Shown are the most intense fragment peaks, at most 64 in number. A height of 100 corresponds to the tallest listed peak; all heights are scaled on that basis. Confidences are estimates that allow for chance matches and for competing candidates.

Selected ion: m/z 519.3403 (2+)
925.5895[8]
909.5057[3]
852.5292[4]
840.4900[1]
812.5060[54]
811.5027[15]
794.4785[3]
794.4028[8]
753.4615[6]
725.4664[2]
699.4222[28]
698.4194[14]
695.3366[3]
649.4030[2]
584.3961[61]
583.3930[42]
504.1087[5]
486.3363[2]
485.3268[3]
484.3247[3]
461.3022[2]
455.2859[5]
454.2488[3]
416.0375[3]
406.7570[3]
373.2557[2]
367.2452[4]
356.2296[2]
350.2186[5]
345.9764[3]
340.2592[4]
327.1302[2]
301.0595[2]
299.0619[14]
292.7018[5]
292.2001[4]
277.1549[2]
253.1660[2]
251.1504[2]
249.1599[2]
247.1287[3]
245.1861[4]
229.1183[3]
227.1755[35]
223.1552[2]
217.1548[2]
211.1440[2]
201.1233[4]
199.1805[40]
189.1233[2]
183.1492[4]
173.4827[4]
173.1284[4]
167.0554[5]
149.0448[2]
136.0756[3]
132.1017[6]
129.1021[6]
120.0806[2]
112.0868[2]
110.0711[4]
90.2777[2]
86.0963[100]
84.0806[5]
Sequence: ILIDPIRVV
Estimated confidence: secure
Monoisotopic mass: 1036.6645 Da
Precursor mass error: +1.5 ppm
From protein: ATP-dependent RNA helicase DDX42 (DDX42, Q86XP3)
Protein positions: 452-460
Protein's organism: Homo sapiens
Residues whose order the peaks leave open: none
Fragment annotation: 86.0963 -> imm(L/I), 112.0868 -> imm(R-NH3), 183.1492 -> PI-CO internal, 199.1805 -> a2, 201.1233 -> ID-CO internal, 211.1440 -> PI internal, 217.1548 -> y2, 227.1755 -> b2, 229.1183 -> ID internal, 292.2001 -> y5(2+), 340.2592 -> b3, 356.2296 -> y3-NH3, 367.2452 -> PIR internal, 373.2557 -> y3, 455.2859 -> b4, 486.3363 -> y4, 583.3930 -> y5, 698.4194 -> y6, 794.4785 -> y7-NH3, 811.5027 -> y7

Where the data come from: Sample organism: Homo sapiens. Experimental condition: run type: fraction series; strain: SK-N-MC expressing HLA-A*02:01; material: cells; health: Ewing sarcoma; treatment: interferon gamma; dose: 100 IU/mL; time: 24 h; extract: HLA class I peptides (bb7.2 immunoprecipitation); fraction: 10. The peptides went into the measurement without being digested by a protease. Instrument: Orbitrap Fusion; fragmentation: HCD.